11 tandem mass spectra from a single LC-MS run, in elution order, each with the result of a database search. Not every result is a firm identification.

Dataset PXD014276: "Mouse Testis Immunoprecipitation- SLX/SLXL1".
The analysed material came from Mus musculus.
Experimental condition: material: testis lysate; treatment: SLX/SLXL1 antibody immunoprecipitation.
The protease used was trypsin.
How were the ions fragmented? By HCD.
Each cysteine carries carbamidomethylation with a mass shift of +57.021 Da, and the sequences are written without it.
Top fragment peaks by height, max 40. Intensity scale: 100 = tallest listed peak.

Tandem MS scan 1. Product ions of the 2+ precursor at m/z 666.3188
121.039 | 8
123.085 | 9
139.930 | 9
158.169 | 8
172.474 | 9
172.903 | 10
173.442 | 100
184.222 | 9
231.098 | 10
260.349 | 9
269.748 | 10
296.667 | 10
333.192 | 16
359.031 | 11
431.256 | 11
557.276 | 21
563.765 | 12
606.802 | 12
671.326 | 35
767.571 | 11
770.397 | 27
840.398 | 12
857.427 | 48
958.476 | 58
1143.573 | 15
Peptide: TSGQTSVNAHSSR
Match probability: 0.90
Molecular formula: C51H86N20O22
Theoretical neutral mass: 1330.6226 Da
Measured neutral mass: 1330.623 Da
Peak labels: 671.326 is y6; 770.397 is y7; 857.427 is y8; 958.476 is y9; 840.398 is y8-17; 563.765 is y11-17^2+

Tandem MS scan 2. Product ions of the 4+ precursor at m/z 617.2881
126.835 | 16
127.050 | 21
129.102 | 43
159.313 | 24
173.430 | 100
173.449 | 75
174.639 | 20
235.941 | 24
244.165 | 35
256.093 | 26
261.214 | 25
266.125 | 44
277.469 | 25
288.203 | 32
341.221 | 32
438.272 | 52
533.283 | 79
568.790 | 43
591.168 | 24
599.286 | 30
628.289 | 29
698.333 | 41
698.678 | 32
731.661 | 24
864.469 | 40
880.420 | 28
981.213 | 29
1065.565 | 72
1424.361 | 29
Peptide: GSETGSETHESDLAPSDKEAPPPK
Match probability: 0.60
Measured neutral mass: 2465.123 Da
Peak labels: 244.165 is y2; 341.221 is y3; 438.272 is y4; 1065.565 is y10; 533.283 is y10^2+; 568.790 is y11^2+; 129.102 is y1-18; 127.050 is b2-18; 256.093 is b3-18

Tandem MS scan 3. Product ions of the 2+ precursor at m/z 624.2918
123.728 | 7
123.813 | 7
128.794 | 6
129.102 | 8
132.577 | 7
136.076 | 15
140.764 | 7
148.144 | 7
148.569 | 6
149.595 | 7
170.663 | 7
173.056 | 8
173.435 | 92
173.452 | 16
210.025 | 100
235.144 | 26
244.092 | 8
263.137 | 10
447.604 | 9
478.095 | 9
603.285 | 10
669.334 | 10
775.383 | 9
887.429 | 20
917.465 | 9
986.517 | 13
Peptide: DGASAALQEEEK
Match probability: 0.90
Molecular formula: C50H82N14O23
Theoretical neutral mass: 1246.5677 Da
Measured neutral mass: 1246.569 Da
Peak labels: 775.383 is y6; 917.465 is y8; 173.056 is b2; 244.092 is b3; 129.102 is y1-18

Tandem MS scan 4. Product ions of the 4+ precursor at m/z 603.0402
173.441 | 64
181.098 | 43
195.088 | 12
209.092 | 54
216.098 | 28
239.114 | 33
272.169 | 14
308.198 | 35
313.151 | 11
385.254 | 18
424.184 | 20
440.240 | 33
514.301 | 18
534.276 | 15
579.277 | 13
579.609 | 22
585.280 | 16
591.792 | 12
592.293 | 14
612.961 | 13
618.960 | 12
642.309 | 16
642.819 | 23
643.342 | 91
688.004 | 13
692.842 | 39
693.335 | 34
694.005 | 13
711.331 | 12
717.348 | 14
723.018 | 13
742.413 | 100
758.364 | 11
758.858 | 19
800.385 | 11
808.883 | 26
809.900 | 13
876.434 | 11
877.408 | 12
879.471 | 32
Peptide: EPSQLTHTMTTDSTHVEEIPR
Match probability: 0.99
Molecular formula: C100H161N29O38S
Theoretical neutral mass: 2408.1278 Da
Measured neutral mass: 2408.132 Da
Peak labels: 272.169 is y2; 385.254 is y3; 514.301 is y4; 643.342 is y5; 742.413 is y6; 879.471 is y7; 440.240 is y7^2+; 534.276 is y9^2+; 591.792 is y10^2+; 642.309 is y11^2+; 692.842 is y12^2+; 758.364 is y13^2+; 808.883 is y14^2+; 877.408 is y15^2+; 585.280 is y15^3+; 618.960 is y16^3+; 800.385 is y14-17^2+; 209.092 is b2-18; 424.184 is b4-18; 876.434 is b8-18; 216.098 is int SQ; 239.114 is int TH; 313.151 is int PSQ; 592.293 is y10^2+ isotope

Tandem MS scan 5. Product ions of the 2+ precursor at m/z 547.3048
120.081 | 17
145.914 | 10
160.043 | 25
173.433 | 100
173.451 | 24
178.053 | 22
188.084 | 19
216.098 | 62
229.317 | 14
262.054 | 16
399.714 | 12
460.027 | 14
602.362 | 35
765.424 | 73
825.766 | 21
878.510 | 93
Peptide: SQLYSVQLR
Match probability: 0.90
Molecular formula: C48H80N14O15
Theoretical neutral mass: 1092.5928 Da
Measured neutral mass: 1092.595 Da
Peak labels: 602.362 is y5; 765.424 is y6; 878.510 is y7; 216.098 is b2

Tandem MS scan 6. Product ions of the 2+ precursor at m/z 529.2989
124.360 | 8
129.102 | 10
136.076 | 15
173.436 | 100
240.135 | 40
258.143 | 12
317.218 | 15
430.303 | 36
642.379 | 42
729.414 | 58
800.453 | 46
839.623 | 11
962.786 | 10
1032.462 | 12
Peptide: GSLASPDLGLK
Match probability: 0.99
Molecular formula: C46H80N12O16
Theoretical neutral mass: 1056.5815 Da
Measured neutral mass: 1056.583 Da
Peak labels: 317.218 is y3; 430.303 is y4; 642.379 is y6; 729.414 is y7; 800.453 is y8; 258.143 is b3; 129.102 is y1-18; 240.135 is b3-18

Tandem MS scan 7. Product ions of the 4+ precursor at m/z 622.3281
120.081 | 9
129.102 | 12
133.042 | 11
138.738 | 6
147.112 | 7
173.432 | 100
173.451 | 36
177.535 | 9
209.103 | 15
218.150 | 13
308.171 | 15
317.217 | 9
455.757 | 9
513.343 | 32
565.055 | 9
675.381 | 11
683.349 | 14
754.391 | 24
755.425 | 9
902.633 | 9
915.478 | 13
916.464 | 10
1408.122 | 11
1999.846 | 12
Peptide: AHVFDLAVNKYEAICNQPVVAK
Match probability: 0.90
Molecular formula: C112H176N30O32S
Theoretical neutral mass: 2485.2788 Da
Measured neutral mass: 2485.283 Da
Peak labels: 147.112 is y1; 218.150 is y2; 317.217 is y3; 513.343 is y5; 915.478 is y8; 209.103 is b2; 308.171 is b3; 683.349 is b6; 754.391 is b7; 129.102 is y1-18; 120.081 is F immonium; 133.042 is C(cam) immonium

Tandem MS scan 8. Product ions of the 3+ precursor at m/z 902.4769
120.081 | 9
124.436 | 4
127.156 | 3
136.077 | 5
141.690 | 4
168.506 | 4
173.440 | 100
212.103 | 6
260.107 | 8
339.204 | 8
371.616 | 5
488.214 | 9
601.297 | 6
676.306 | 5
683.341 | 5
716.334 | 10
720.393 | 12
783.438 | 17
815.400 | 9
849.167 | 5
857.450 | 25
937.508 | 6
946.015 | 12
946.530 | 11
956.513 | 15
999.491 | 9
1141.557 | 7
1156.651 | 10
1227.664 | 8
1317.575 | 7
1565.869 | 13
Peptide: VPNFELDPDIPLQASLVHTTETIR
Match probability: 0.90
Molecular formula: C121H193N31O39
Theoretical neutral mass: 2704.4072 Da
Measured neutral mass: 2704.409 Da
Peak labels: 720.393 is y6; 857.450 is y7; 956.513 is y8; 1156.651 is y10; 1227.664 is y11; 1565.869 is y14; 783.438 is y14^2+; 946.015 is y17^2+; 815.400 is b7; 937.508 is y17-17^2+; 683.341 is b6-17; 339.204 is int PLQ; 488.214 is int PNFE; 601.297 is int PNFEL; 120.081 is F immonium

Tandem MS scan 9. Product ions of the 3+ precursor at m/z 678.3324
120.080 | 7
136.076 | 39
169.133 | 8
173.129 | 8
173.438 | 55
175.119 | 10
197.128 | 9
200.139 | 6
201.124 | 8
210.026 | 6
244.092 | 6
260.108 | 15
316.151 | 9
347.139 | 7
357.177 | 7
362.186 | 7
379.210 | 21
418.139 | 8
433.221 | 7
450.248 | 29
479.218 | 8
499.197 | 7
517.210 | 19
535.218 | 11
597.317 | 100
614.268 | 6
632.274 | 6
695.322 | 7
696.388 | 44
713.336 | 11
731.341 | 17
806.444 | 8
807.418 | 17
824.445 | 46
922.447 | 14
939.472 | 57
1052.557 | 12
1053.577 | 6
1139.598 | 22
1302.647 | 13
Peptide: VCSSTPVYSLDQVFAGFR
Match probability: 0.99
Molecular formula: C91H137N23O28S
Theoretical neutral mass: 2031.9724 Da
Measured neutral mass: 2031.975 Da
Peak labels: 175.119 is y1; 379.210 is y3; 450.248 is y4; 597.317 is y5; 696.388 is y6; 824.445 is y7; 939.472 is y8; 1052.557 is y9; 1139.598 is y10; 1302.647 is y11; 260.108 is b2; 347.139 is b3; 535.218 is b5; 632.274 is b6; 731.341 is b7; 362.186 is y3-17; 433.221 is y4-17; 807.418 is y7-17; 922.447 is y8-17; 517.210 is b5-18; 614.268 is b6-18; 713.336 is b7-18; 169.133 is int PV-28; 173.129 is int SL-28; 197.128 is int PV; 201.124 is int SL; 244.092 is int DQ; 316.151 is int SLD; 357.177 is int LDQ; 479.218 is int YSLD; 120.080 is F immonium; 136.076 is Y immonium

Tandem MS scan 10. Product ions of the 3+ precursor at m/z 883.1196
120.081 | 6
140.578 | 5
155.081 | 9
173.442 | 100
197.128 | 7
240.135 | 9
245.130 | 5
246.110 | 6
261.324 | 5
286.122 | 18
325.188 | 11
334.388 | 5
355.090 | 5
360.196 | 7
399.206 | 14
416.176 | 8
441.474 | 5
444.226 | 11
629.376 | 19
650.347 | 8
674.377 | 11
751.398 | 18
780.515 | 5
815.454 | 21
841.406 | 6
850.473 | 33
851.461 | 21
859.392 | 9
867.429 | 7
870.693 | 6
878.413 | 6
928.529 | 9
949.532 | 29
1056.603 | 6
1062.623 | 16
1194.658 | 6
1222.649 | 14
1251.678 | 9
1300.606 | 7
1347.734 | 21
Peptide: SGTSTPFAQPSPAAPGMLVVTNFLEK
Match probability: 0.90
Molecular formula: C119H187N29O37S
Theoretical neutral mass: 2646.3363 Da
Measured neutral mass: 2646.337 Da
Peak labels: 650.347 is y5; 751.398 is y6; 850.473 is y7; 949.532 is y8; 1062.623 is y9; 1347.734 is y12; 674.377 is y12^2+; 246.110 is b3; 1300.606 is b14; 416.176 is b5-18; 859.392 is b9-18; 240.135 is int PAA; 286.122 is int PGM; 399.206 is int PGML; 444.226 is int PFAQ; 120.081 is F immonium

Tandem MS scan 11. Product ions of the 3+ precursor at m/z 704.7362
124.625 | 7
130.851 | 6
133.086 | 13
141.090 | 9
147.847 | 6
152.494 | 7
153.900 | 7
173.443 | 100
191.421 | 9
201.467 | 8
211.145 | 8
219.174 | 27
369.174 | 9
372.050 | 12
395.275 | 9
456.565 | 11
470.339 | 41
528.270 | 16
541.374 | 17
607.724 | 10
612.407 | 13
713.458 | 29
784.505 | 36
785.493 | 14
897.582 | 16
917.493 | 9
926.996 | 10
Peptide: IDSATTVAAATAAAIATAAPLIK
Match probability: 0.90
Molecular formula: C93H162N24O31
Theoretical neutral mass: 2111.1838 Da
Measured neutral mass: 2111.187 Da
Peak labels: 470.339 is y4; 541.374 is y5; 612.407 is y6; 713.458 is y7; 784.505 is y8; 897.582 is y9; 369.174 is b4-18